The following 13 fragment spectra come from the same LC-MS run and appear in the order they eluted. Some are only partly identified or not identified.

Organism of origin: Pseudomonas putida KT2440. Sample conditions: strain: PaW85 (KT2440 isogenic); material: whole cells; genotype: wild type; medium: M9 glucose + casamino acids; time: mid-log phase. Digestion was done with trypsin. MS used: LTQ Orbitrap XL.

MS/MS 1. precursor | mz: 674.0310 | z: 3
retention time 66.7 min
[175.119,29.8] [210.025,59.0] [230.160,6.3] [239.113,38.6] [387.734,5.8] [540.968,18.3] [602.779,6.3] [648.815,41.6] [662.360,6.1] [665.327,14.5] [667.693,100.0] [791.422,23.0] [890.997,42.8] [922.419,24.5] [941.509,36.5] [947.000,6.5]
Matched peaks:
- 175.119: y1
- 230.160: y3²⁺
- 239.113: b2
- 387.734: y6²⁺
- 667.693: p-H2O³⁺
- 890.997: y15²⁺
- 941.509: y16²⁺
Top candidate: HTAQILLTHDDLSDRKR isolated at M+1
Chance of being right: 0.90
Molecular formula: C85H143N29O28

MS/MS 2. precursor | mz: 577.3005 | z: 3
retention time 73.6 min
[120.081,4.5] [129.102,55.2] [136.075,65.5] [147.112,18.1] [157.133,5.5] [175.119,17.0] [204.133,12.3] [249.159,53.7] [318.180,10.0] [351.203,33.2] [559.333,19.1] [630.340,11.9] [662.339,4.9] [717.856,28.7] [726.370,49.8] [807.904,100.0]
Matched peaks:
- 120.081: immonium F
- 129.102: y1-H2O
- 136.075: immonium Y
- 147.112: y1
- 204.133: y2
- 249.159: a2
- 351.203: y3
- 662.339: y12²⁺
- 717.856: y13-NH3²⁺
- 726.370: y13²⁺
- 807.904: y14²⁺
Top candidate: IYQRPFGGQSKDFGK isolated at M+2
Chance of being right: 0.90
Molecular formula: C79H118N22O22

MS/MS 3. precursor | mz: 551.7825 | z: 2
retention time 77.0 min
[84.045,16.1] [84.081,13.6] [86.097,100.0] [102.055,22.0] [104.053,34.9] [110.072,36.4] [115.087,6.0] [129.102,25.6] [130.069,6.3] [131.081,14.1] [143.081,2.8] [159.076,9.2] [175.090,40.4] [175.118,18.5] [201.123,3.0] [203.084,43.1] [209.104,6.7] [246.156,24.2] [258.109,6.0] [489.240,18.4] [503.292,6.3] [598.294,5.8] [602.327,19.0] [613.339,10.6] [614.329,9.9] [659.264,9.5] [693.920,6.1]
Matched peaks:
- 84.045: immonium E-H2O
- 86.097: immonium L/I
- 102.055: immonium E
- 115.087: a2
- 143.081: b2
- 175.118: y1
- 246.156: y2
- 258.109: b3
- 489.240: y5
- 602.327: y6
Top candidate: AADELIAGDAR isolated at M+1
Chance of being right: 0.99
Molecular formula: C45H76N14O18

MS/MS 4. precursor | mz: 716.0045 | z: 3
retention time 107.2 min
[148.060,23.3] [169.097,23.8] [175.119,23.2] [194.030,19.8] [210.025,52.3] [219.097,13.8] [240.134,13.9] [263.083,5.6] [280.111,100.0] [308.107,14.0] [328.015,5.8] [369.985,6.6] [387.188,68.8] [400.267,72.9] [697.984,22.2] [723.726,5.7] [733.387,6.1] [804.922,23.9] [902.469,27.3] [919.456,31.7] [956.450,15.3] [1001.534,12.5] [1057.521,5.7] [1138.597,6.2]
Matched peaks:
- 175.119: y1
- 280.111: a2
- 308.107: b2
- 400.267: y3
- 902.469: y8
- 919.456: y16²⁺
- 1001.534: y9
- 1138.597: y10
Top candidate: C(+57.02)FEDENVIHVSNSVDPKR isolated at M+1
Chance of being right: 0.90
Molecular formula: C90H141N27O32S

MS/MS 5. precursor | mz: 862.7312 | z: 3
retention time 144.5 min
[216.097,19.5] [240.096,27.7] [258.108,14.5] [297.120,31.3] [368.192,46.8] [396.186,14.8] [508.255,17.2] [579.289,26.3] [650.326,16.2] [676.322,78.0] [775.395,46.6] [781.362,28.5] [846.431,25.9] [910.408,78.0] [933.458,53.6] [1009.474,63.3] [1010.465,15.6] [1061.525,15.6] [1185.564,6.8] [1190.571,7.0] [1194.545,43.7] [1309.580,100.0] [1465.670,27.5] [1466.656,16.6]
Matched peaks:
- 650.326: y12-H2O²⁺
- 676.322: y6
- 775.395: y7
- 846.431: y8
- 933.458: y9
- 1009.474: y19-NH3²⁺
- 1061.525: y10
Top candidate: ISDM(+15.99)SQQMATASQQQSAVAEDVSR isolated at M+2
Chance of being right: 0.30
Runners-up: ISDMSQQM(+15.99)ATASQQQSAVAEDVSR isolated at M+2 (0.25)
Localization is not certain.

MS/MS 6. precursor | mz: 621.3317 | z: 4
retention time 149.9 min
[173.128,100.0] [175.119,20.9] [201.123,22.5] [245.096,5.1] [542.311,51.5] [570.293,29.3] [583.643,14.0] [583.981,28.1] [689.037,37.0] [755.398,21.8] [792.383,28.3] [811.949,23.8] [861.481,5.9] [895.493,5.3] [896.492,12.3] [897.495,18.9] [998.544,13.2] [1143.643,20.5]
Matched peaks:
- 173.128: a2
- 201.123: b2
- 245.096: internal PM(+15.99)
- 689.037: y19³⁺
- 755.398: y14²⁺
- 811.949: y15²⁺
- 861.481: y16²⁺
- 1143.643: y10
Top candidate: SLDTPM(+15.99)VVLGTAHPVKFPEAVEK isolated at M+1
Chance of being right: 0.90
Molecular formula: C112H181N27O34S

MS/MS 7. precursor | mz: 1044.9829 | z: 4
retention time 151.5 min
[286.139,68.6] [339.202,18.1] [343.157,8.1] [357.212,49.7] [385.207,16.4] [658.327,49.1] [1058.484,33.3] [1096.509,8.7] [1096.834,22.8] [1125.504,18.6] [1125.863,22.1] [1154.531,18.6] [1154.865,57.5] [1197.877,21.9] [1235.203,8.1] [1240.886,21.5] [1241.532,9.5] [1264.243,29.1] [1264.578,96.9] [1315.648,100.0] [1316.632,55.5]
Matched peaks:
- 286.139: b3
- 357.212: a4
- 385.207: b4
- 658.327: y12²⁺
- 1096.509: y31³⁺
- 1096.834: y31³⁺ M+1
- 1154.531: y33³⁺
- 1154.865: y33³⁺ M+1
- 1264.243: y36³⁺
- 1264.578: y36³⁺ M+1
- 1315.648: y12
Top candidate: LDGVAEESSN(+0.98)GWNNAGTGHSALAELNYTPEDKDGNVNISK isolated at M+2
Chance of being right: 0.35
Runners-up: LDGVAEESSNGWN(+0.98)NAGTGHSALAELNYTPEDKDGNVNISK isolated at M+2 (0.05); LDGVAEESSNGWNN(+0.98)AGTGHSALAELNYTPEDKDGNVNISK isolated at M+2 (0.05); LDGVAEESSNGWNNAGTGHSALAELN(+0.98)YTPEDKDGNVNISK isolated at M+2 (0.05)

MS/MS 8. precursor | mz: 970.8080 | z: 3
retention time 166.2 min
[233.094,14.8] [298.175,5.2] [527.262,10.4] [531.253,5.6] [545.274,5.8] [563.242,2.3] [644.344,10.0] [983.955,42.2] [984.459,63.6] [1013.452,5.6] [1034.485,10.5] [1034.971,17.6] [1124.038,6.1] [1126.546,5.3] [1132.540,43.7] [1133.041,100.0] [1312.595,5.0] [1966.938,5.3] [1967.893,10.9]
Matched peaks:
- 233.094: b2
- 298.175: internal PVT
- 527.262: b6-H2O
- 545.274: b6
- 563.242: y5
- 644.344: b7
- 984.459: y19²⁺
- 1013.452: y9
- 1034.971: y20²⁺
- 1124.038: y22-H2O²⁺
- 1126.546: y10
- 1133.041: y22²⁺
- 1312.595: y12
- 1967.893: y19
Top candidate: TMIAAGVPVTPGTEGN(+0.98)VADIHEALSEGDR isolated at M+2
Chance of being right: 0.70
Runners-up: TMIAAGVPVTPGTEGNVADIHEALSEGDR isolated at M+3 (0.20)
The extra dalton could be deamidation or an isotope peak.

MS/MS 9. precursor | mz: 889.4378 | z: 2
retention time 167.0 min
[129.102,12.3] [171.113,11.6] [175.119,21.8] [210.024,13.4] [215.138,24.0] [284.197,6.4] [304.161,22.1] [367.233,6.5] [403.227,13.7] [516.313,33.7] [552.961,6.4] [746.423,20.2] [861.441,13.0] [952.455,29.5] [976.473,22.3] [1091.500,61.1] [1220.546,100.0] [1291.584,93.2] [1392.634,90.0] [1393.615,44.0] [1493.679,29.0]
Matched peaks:
- 171.113: b2
- 175.119: y1
- 215.138: internal LT
- 284.197: b3
- 304.161: y2
- 367.233: b4-H2O
- 403.227: y3
- 516.313: y4
- 746.423: y6
- 861.441: y7
- 976.473: y8
- 1091.500: y9
- 1220.546: y10
- 1291.584: y11
- 1392.634: y12
- 1493.679: y13
Top candidate: LGLTTAEDDDMVLVER isolated at M+1
Chance of being right: 0.99
Molecular formula: C74H125N19O29S

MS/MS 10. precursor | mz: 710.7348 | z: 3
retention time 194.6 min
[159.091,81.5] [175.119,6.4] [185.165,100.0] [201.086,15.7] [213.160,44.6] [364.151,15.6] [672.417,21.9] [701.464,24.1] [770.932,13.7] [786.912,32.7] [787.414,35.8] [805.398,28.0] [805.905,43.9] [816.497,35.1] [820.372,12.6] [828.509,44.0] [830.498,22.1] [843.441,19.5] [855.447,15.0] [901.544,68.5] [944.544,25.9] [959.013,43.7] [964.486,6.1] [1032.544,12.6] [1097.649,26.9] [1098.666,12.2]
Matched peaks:
- 185.165: a2
- 201.086: internal AE
- 213.160: b2
- 701.464: y7
- 830.498: y8
- 901.544: y9
- 959.013: y18²⁺
- 1032.544: b9
- 1097.649: y11
Top candidate: IVSFNLDKDPVAEGTLLGIK isolated at M+1
Chance of being right: 0.90
Molecular formula: C97H161N23O30

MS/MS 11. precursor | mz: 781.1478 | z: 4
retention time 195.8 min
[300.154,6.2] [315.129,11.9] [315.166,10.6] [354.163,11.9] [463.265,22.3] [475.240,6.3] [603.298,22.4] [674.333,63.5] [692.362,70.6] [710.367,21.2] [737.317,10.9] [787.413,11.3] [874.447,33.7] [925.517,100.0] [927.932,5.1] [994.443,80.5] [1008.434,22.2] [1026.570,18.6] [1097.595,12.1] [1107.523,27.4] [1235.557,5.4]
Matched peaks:
- 300.154: b3
- 475.240: y3
- 603.298: y4
- 674.333: y5
- 787.413: y6
- 874.447: y7
Top candidate: LDALVC(+57.02)NAAIANPHNQTLESLSLAQWNR isolated at M+2
Chance of being right: 0.50

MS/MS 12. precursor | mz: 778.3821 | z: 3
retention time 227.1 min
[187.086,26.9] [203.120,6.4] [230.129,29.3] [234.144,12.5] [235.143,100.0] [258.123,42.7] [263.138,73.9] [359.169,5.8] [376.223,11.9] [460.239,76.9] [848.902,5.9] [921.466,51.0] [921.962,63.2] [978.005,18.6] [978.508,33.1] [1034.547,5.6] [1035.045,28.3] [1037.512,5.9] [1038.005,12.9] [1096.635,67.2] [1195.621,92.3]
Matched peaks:
- 230.129: a2
- 258.123: b2
- 359.169: b3
- 921.466: y16²⁺
- 921.962: y16²⁺ M+1
- 1037.512: y18²⁺
- 1038.005: y18²⁺ M+1
- 1195.621: y10
Top candidate: AWTMGTNFNLPHDISVVWSR isolated at M+2
Chance of being right: 0.45
Runners-up: AWTMGTN(+0.98)FNLPHDISVVWSR isolated at M+1 (0.05); AWTMGTNFN(+0.98)LPHDISVVWSR isolated at M+1 (0.05)
The extra dalton could be deamidation or an isotope peak.

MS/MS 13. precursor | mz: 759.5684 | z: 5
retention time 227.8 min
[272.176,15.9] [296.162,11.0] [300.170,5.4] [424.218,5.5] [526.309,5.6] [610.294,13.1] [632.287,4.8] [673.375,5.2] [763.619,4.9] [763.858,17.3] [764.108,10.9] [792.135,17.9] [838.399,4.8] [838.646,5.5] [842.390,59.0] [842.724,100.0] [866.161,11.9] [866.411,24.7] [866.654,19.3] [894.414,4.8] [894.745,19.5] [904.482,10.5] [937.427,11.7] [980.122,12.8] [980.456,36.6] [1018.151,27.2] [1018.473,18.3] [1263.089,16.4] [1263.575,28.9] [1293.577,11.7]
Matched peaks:
- 296.162: b3-H2O
- 424.218: b4-H2O
- 526.309: y4
- 610.294: b5-H2O
- 673.375: y5
- 842.390: y21³⁺
- 842.724: y21³⁺ M+1
- 894.414: y23³⁺
- 894.745: y23³⁺ M+1
- 980.122: y25³⁺
- 980.456: y25³⁺ M+1
- 1263.089: y21²⁺
- 1293.577: y11
Top candidate: EAIQWLIEQGVPFTRDEHYSVDDGGFEFHLTR isolated at M+2
Chance of being right: 0.60